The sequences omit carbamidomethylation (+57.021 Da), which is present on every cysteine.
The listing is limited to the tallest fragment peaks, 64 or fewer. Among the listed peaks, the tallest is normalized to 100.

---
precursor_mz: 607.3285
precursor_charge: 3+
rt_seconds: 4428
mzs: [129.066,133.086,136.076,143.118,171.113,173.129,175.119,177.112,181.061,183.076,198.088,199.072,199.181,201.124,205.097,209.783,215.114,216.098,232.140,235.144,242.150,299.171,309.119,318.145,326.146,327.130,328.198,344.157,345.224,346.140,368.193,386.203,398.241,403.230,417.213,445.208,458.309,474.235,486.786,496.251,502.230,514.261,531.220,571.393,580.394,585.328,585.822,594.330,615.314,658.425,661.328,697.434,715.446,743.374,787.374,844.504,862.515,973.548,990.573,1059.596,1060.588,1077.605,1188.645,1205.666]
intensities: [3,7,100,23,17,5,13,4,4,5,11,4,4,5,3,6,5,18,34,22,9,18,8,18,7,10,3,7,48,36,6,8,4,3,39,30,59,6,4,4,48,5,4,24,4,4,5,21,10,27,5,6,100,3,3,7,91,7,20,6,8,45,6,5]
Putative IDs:
- [Gln->pyro-Glu]-QAYVGLQSQFGSLLLGR | 0.99
Mods: cyclisation to pyroglutamate on the N-terminus
Molecular formula: C83H130N22O24
Error: +0.5 ppm
Cleavages seen: 15 of 16
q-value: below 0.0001
From protein: Porin (H16_A3402, Q0K6A1)
Protein positions: 122-138
Taxon: Cupriavidus necator
Precursor neutral mass: 1818.964 Da
Order not fixed by the main ion series: Q1-A2
Assigned peaks: 136.076 imm(Y); 143.118 internal GL-28; 171.113 internal GL; 173.129 internal SL-28; 175.119 y1; 183.076 b2; 198.088 internal QS-18; 201.124 internal SL; 205.097 internal FG; 215.114 y2-17; 216.098 internal QS; 232.140 y2; 242.150 internal LQ; 299.171 internal GLQ; 318.145 a3; 326.146 internal QSQ-18; 328.198 y3-17; 344.157 internal QSQ; 345.224 y3; 346.140 b3; 386.203 internal GLQS; 398.241 internal VGLQ; 417.213 a4; 445.208 b4; 458.309 y4; 474.235 a5; 486.786 y9-18^2; 502.230 b5; 571.393 y5; 594.330 y11-18^2; 615.314 b6; 658.425 y6; 697.434 y7-18; 715.446 y7; 743.374 b7; 844.504 y8-18; 862.515 y8; 973.548 y9-17; 990.573 y9; 1059.596 y10-18; 1060.588 y10-17; 1077.605 y10; 1188.645 y11-17; 1205.666 y11

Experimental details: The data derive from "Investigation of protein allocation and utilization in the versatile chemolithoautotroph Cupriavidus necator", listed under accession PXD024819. Sample source (organism): Cupriavidus necator H16. Sample conditions: strain: H16 (DSM 428); genome: GCA_000009285.2; material: whole cells; setting: chemostat steady state; medium: minimal medium, ammonium limitation (fructose carbon source); dilution rate: 0.25 per hour. Protease for the digest: trypsin. Mass spectrometer: Q Exactive HF. Fragmentation method: HCD.